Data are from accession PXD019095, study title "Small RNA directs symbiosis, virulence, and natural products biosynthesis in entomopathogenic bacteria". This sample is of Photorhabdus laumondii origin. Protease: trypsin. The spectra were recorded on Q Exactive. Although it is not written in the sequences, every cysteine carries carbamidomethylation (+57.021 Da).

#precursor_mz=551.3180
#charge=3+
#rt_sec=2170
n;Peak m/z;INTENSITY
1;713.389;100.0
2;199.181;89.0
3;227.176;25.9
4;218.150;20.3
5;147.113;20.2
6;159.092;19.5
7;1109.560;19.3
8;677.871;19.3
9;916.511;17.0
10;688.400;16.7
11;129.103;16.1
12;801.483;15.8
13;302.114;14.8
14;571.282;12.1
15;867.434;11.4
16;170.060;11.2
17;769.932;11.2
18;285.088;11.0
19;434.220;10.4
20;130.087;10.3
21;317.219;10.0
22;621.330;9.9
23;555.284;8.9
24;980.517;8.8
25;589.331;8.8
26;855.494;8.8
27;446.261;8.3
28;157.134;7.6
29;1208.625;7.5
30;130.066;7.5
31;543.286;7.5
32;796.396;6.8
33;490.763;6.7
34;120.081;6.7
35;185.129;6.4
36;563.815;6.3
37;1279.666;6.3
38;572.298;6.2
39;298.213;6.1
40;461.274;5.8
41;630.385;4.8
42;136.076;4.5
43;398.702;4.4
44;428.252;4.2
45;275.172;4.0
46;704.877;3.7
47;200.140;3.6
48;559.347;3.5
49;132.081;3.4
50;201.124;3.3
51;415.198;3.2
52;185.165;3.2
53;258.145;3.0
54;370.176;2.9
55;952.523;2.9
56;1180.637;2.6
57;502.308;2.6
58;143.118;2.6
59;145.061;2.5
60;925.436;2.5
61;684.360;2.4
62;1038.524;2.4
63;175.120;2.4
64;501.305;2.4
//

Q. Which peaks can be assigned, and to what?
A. y1 +K = 147.113, y2 +A = 218.150, y3 +V = 317.219, y4 +E = 446.261, y5 +I = 559.347, y6 +A = 630.385, y8 +PQ = 855.494, y8^2 = 428.252, y10^2 +RD = 563.815, y11^2 +D = 621.330, y12^2 +I = 677.871, y13^2 +A = 713.389, y14^2 +I = 769.932, b2 +LI = 227.176, b3 +A = 298.213, y1-H2O = 129.103, y1-NH3 = 130.087, y2-H2O = 200.140, y2-NH3 = 201.124, y13-NH3^2 = 704.877, a2 = 199.181, internal-IA-CO = 157.134, internal-IA = 185.129

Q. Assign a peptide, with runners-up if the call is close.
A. LIAIDRDPQAIEVAK, 99%

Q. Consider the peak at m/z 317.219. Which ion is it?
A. The peak at m/z 317.219 is the ion y3, which here means the last 3 residues (VAK), charge 1+.

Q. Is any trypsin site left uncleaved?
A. 1, namely after R6.

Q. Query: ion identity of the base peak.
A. The peak at m/z 713.389 comes from y13^2, that is, the last 13 residues (AIDRDPQAIEVAK), charge 2+.